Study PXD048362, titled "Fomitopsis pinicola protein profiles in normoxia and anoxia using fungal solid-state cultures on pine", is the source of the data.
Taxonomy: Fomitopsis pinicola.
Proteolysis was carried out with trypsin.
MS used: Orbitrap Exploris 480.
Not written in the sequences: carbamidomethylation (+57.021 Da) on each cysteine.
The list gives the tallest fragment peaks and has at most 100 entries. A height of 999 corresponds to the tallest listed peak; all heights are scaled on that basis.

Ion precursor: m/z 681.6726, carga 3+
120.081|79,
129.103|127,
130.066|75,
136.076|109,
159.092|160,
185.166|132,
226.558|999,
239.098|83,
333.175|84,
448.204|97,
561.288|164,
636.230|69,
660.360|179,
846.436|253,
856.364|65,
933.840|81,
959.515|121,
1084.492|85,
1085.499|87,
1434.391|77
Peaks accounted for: 129.103 = y1-18, 130.066 = y2-17(2+), 159.092 = immonium W, 333.175 = y3, 448.204 = y4, 561.288 = y5, 660.360 = y6, 846.436 = y7, 959.515 = y8, 1084.492 = b12, 1085.499 = b12 13C
Putative peptide: GGEDGGKADSPLLWVIDGEK, very likely
Mods: none
Monoisotopic mass: 2041.9956 Da
Error: +0.2 ppm
Intensity explained: 46%
Bonds covered: 6 of 19
Protein match: NAD-binding protein (FOMPIDRAFT_73828, S8DN14)
Order not shown by the fragments: G1-L12, G18-K20